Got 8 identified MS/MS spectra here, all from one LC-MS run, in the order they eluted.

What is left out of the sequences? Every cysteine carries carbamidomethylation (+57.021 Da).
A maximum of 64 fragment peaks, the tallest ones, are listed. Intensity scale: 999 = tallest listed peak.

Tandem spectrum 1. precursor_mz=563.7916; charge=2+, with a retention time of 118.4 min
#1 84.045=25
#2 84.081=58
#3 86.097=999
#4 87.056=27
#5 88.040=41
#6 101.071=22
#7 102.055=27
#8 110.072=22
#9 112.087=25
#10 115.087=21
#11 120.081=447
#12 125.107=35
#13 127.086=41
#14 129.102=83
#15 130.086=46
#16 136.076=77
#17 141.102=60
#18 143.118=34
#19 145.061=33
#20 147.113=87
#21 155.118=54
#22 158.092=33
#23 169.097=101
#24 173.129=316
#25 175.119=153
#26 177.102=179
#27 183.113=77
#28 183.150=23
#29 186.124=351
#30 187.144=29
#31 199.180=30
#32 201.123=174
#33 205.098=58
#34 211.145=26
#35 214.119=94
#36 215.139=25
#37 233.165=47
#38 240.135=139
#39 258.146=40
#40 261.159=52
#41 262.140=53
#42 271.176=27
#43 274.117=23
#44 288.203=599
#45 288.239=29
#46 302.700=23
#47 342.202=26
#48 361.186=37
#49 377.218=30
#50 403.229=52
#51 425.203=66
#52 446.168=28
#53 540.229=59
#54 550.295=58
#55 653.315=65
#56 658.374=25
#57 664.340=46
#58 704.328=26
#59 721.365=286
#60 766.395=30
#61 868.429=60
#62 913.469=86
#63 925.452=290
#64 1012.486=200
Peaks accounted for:
- Imm-K-NH3, 84.081
- Imm-L/I, 86.097
- a1+, 87.056
- Imm-D, 88.040
- Imm-F, 120.081
- y1-H2O+, 129.102
- y1-NH3+, 130.086
- Imm-Y, 136.076
- y1+, 147.113
- a2+, 186.124
- b2+, 214.119
- y2+, 262.140
- internal-LLD, 342.202
- b3+, 361.186
- y3+, 425.203
- y4+, 540.229
- y5+, 653.315
- y6+, 766.395
- y7+, 913.469
Call: NVFLLDYDK
Match probability: 0.99
Precursor error: -1.8 ppm; Explained intensity: 42%; Cleavages seen: 7 of 8; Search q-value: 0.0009

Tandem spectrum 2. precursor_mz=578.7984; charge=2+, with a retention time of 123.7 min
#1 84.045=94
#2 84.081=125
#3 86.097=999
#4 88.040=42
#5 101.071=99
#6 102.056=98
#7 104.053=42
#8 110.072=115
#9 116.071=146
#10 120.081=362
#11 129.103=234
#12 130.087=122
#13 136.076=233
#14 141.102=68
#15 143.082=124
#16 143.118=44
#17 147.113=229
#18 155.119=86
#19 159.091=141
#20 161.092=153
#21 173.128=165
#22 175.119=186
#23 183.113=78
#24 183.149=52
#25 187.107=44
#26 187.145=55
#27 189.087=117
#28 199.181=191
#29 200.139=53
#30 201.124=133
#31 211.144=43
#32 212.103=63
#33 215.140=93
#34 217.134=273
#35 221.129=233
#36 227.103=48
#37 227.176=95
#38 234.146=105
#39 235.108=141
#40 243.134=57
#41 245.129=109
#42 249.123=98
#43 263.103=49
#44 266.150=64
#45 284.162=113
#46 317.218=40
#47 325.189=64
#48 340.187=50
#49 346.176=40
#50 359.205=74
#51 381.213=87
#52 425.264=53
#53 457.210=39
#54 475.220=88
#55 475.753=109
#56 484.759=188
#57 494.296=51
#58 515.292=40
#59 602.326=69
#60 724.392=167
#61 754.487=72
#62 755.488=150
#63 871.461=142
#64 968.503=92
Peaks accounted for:
- Imm-E-H2O, 84.045
- Imm-K-NH3, 84.081
- Imm-L/I, 86.097
- Imm-E, 102.056
- Imm-F, 120.081
- y1-H2O+, 129.103
- y1-NH3+, 130.087
- y1+, 147.113
- a2+, 161.092
- b2+, 189.087
- y2+, 234.146
- internal-TPF, 346.176
- y3+, 381.213
- internal-PFTE, 475.220
- y8-H2O++, 475.753
- y8++, 484.759
- y4+, 494.296
- y6+, 724.392
- y7+, 871.461
- y8+, 968.503
Call: STPFTEIFSK
Match probability: 0.99
Precursor error: +0.9 ppm; Explained intensity: 46%; Cleavages seen: 7 of 9; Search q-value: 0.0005

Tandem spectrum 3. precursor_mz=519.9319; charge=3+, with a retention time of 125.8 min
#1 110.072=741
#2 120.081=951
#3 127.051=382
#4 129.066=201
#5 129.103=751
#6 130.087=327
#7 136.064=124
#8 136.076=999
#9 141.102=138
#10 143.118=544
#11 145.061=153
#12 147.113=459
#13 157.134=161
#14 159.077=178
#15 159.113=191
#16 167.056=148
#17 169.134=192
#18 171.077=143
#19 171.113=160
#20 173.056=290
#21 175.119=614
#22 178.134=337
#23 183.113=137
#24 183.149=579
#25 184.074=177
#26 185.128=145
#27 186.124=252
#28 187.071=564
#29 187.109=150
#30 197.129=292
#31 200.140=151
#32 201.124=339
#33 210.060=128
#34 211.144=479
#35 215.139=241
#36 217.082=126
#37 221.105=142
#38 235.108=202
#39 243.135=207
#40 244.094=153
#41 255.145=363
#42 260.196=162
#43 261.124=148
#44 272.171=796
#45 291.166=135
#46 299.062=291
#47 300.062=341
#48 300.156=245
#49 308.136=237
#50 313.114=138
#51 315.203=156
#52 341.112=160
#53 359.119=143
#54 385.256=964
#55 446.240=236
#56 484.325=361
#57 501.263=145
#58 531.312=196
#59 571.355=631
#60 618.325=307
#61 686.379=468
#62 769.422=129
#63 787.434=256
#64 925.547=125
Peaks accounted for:
- a2+, 145.061
- b2+, 173.056
- y1+, 175.119
- y2-NH3+, 255.145
- y2+, 272.171
- internal-GEI, 300.156
- b4-H2O+, 341.112
- b4+, 359.119
- y3+, 385.256
- y4+, 484.325
- y5+, 571.355
- y6+, 686.379
- y7-H2O+, 769.422
- y7+, 787.434
Call: GDGEIEGLTDSVLPR
Match probability: 0.99
Precursor error: +3.6 ppm; Explained intensity: 28%; Cleavages seen: 9 of 14; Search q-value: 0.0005

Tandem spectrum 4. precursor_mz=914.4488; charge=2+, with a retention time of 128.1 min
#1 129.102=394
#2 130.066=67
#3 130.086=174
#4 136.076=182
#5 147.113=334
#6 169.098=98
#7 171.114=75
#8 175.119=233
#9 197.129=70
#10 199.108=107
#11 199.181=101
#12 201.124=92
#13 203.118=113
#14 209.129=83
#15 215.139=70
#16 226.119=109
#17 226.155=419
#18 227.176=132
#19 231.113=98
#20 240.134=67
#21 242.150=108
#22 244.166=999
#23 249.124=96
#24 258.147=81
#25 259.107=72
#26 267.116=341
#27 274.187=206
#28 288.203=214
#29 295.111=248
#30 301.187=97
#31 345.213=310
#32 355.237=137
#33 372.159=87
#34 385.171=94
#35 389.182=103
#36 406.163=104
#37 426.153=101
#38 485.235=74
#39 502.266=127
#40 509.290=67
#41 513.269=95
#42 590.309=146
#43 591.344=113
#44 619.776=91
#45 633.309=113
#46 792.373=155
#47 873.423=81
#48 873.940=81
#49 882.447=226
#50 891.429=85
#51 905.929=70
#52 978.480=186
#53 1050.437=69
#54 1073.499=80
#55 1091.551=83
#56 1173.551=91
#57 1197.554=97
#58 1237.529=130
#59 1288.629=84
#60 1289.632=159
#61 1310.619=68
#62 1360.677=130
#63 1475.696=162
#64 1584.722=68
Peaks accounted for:
- y1-H2O+, 129.102
- y1-NH3+, 130.086
- y1+, 147.113
- b2-NH3+, 209.129
- b2+, 226.155
- y2+, 244.166
- y3+, 345.213
- internal-PTAD, 385.171
- b5+, 513.269
- y5+, 591.344
- precursor-CH4SO++, 882.447
- precursor-NH3++, 905.929
- b11+, 1237.529
- b14+, 1584.722
Call: KPTADSM[+15.9949]DFLDFVTPK
Match probability: 0.90
Precursor error: +3.8 ppm; Explained intensity: 38%; Cleavages seen: 6 of 15; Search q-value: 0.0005

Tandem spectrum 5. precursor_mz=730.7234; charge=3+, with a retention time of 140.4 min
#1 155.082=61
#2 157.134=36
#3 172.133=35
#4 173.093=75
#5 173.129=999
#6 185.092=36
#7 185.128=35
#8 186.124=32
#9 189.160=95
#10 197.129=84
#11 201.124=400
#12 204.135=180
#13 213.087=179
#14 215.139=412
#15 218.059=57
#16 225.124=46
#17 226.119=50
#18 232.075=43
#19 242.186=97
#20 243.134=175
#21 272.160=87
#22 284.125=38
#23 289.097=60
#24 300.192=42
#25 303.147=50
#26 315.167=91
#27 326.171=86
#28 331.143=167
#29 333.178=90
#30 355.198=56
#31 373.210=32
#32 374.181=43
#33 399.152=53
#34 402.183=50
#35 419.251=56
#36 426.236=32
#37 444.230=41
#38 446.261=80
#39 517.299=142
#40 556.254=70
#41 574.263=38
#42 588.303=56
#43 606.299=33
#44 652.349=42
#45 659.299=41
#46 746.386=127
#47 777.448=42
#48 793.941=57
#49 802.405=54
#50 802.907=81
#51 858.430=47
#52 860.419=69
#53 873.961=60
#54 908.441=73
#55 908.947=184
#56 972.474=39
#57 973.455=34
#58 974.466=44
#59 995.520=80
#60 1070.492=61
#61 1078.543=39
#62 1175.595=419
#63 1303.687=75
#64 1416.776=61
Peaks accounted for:
- internal-PG, 155.082
- internal-IA-CO, 157.134
- internal-AT, 173.093
- a2+, 173.129
- internal-IA, 185.128
- y2-H2O+, 186.124
- b2+, 201.124
- y2+, 204.135
- internal-LE-CO, 215.139
- internal-CG, 218.059
- internal-LE-H2O, 225.124
- internal-AC, 232.075
- internal-LK, 242.186
- internal-LE, 243.134
- b3+, 272.160
- internal-PGE, 284.125
- internal-ACG, 289.097
- y3-H2O+, 315.167
- internal-CGI, 331.143
- y3+, 333.178
- b4-H2O+, 355.198
- b4+, 373.210
- internal-PGED, 399.152
- internal-ACGI, 402.183
- b5-H2O+, 426.236
- internal-CGIL, 444.230
- y4+, 446.261
- y5+, 517.299
- y11++, 588.303
- y12++, 652.349
- y7+, 777.448
- y15++, 793.941
- y16++, 873.961
- y19++, 995.520
- y10+, 1078.543
- y11+, 1175.595
- y12+, 1303.687
- y13+, 1416.776
Call: SIATACGILKPGEDFIALEGK
Match probability: 0.99
Precursor error: +3.7 ppm; Explained intensity: 72%; Cleavages seen: 14 of 20; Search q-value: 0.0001

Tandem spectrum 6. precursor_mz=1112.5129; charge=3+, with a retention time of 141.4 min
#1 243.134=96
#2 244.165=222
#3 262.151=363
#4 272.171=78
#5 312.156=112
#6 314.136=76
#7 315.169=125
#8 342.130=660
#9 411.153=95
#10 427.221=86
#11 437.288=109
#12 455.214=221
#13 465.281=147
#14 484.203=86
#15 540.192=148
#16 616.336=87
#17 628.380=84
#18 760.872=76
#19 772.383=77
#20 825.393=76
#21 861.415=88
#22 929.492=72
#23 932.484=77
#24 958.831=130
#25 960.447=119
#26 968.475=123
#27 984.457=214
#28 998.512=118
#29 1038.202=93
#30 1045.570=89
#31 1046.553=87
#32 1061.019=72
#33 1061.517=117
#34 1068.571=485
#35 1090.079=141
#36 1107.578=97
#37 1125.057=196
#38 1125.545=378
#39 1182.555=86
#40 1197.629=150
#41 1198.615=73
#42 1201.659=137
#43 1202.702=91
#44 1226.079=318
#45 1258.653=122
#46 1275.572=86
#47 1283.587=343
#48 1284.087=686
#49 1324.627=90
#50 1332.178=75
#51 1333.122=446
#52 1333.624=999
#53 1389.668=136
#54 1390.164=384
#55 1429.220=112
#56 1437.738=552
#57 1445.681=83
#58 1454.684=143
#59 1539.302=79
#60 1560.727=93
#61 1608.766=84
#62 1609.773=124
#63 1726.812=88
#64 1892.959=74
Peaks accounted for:
- b3+, 314.136
- internal-PDE, 342.130
- b4-H2O+, 411.153
- internal-PDEI, 455.214
- b5-H2O+, 540.192
- y11++, 760.872
- y12++, 825.393
- y16++, 1061.019
- y16++ 13C, 1061.517
- y17++, 1125.057
- y18++, 1182.555
- y19++, 1226.079
- y20++, 1283.587
- y20++ 13C, 1284.087
- y21++, 1333.122
- y21++ 13C, 1333.624
- y22++, 1389.668
- y22++ 13C, 1390.164
- y23-NH3++, 1445.681
Call: ESPDEIVDSDQWTLAEREQFPYYFNTR
Match probability: 0.90
Precursor error: +3.4 ppm; Explained intensity: 46%; Cleavages seen: 10 of 26; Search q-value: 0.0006

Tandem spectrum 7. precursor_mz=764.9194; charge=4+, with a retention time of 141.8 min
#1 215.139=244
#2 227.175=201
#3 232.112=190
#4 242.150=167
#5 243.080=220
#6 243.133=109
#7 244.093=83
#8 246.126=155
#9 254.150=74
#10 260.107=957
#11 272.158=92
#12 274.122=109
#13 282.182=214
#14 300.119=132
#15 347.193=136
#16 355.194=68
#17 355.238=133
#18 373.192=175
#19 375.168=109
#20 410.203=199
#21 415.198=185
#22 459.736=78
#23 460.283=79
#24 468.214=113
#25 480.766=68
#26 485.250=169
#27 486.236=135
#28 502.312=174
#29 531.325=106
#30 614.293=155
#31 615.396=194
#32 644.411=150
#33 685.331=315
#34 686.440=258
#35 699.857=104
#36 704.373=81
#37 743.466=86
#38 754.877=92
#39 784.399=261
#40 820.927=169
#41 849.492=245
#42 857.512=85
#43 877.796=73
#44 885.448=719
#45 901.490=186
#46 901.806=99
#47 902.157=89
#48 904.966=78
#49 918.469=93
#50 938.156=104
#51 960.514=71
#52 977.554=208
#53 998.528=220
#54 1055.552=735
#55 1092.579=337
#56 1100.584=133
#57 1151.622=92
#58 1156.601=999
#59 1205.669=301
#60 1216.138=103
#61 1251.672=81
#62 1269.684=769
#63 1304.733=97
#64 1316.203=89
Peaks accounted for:
- b2+, 227.175
- internal-ASL-H2O, 254.150
- internal-ASL, 272.158
- b3+, 355.238
- y8-NH3++, 480.766
- y4+, 502.312
- y5+, 615.396
- y6+, 686.440
- y7+, 849.492
- y22+++, 877.796
- y15++, 901.490
- y8-NH3+, 960.514
- y8+, 977.554
- y9+, 1092.579
- y19++, 1151.622
- y10+, 1205.669
- y20++, 1216.138
- b22-NH3++, 1269.684
- y11+, 1304.733
- y22++, 1316.203
Call: ILQASLEDTQRQLQQVLDQYALAQRK
Match probability: 0.99
Precursor error: +2.3 ppm; Explained intensity: 30%; Cleavages seen: 14 of 25; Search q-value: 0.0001

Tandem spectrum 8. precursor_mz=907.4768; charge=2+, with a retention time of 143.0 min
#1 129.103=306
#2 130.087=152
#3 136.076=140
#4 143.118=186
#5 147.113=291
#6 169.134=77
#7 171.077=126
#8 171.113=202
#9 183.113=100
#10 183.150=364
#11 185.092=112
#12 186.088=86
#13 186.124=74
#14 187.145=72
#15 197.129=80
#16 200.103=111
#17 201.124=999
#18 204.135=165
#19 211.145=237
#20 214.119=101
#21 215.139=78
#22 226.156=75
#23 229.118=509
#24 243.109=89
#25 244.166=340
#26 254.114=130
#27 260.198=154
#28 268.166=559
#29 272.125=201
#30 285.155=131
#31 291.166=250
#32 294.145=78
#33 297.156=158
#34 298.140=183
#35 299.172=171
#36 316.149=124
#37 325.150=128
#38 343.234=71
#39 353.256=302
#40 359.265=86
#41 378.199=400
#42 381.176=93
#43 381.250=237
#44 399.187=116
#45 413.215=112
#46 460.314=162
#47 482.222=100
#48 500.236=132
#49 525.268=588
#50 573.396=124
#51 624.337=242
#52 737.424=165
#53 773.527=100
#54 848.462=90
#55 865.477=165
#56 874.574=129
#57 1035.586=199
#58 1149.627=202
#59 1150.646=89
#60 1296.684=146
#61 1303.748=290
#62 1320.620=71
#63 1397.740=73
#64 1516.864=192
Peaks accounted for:
- y1-H2O+, 129.103
- y1-NH3+, 130.087
- internal-GL-CO, 143.118
- y1+, 147.113
- internal-GL, 171.113
- y2-H2O+, 186.124
- a2+, 201.124
- y2+, 204.135
- b2+, 229.118
- internal-NGL, 285.155
- y3+, 291.166
- b3-H2O+, 298.140
- internal-GLQ, 299.172
- b3+, 316.149
- y4+, 378.199
- b4-H2O+, 399.187
- internal-NGLQ, 413.215
- b5-H2O+, 500.236
- y5+, 525.268
- y6+, 624.337
- y7+, 737.424
- y8+, 865.477
- y10+, 1035.586
- y11+, 1149.627
- y12+, 1296.684
- y13+, 1397.740
Call: DISTTFNGLQLVFSSGK
Match probability: 0.99
Precursor error: +7.3 ppm; Explained intensity: 52%; Cleavages seen: 14 of 16; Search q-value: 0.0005

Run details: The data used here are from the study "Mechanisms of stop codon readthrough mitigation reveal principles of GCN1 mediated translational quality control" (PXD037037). Organisms in this study: Caenorhabditis elegans and Homo sapiens. Proteins were cut into peptides with trypsin. For these measurements the instrument was Q Exactive HF and fragmentation was done by HCD.